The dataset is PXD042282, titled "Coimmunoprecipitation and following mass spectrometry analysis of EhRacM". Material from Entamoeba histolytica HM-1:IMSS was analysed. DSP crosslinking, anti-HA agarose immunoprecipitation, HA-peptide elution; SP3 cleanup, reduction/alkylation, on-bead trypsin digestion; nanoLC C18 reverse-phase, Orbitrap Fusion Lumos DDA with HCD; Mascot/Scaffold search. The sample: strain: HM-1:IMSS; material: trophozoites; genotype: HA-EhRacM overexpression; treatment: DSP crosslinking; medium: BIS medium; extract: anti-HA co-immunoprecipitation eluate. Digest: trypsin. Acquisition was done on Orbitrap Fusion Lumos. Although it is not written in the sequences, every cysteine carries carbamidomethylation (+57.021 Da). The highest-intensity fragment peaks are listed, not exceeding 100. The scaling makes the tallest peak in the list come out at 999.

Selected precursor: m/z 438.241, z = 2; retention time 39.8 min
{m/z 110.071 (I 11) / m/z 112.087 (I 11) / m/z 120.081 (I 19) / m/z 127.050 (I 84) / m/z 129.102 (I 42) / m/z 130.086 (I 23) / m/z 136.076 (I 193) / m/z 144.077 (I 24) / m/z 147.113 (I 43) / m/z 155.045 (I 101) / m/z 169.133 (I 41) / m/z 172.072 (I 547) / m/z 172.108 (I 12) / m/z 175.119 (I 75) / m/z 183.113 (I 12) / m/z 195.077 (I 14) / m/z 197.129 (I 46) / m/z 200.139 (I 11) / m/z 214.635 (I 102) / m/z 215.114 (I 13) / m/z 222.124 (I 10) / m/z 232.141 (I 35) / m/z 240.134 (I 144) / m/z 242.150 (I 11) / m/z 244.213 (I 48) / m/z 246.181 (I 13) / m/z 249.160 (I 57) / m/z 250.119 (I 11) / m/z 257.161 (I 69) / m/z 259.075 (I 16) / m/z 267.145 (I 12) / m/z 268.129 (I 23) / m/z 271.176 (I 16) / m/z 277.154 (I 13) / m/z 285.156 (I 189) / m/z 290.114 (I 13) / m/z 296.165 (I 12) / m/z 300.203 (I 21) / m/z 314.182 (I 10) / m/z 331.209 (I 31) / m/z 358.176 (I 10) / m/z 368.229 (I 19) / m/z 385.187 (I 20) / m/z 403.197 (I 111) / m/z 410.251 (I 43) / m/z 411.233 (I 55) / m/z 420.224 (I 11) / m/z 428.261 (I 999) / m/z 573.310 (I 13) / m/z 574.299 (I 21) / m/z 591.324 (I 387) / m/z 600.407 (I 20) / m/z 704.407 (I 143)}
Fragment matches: y4 (428.26); b2 (172.07); y5 (591.32); imm. Y (136.08); b3 (285.16); y6 (704.41); y4²⁺ (214.64); b2-NH3 (155.05); y1 (175.12); a3 (257.16); internal LY-CO (249.16); y4-NH3 (411.23); internal PV (197.13); y4-H2O (410.25); internal PV-CO (169.13); y2 (232.14); y3 (331.21); a2 (144.08); b3-NH3 (268.13); y5-NH3 (574.30); y2-NH3 (215.11); internal LY (277.15); y5²⁺ (296.17); b3-H2O (267.15); imm. R-NH3 (112.09); y3-NH3 (314.18)
Peptide: GNLYPVGR (firm)
Elemental formula: C39H62N12O11 | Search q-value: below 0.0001 | Protein's organism: Entamoeba histolytica | Measured neutral mass: 874.467 Da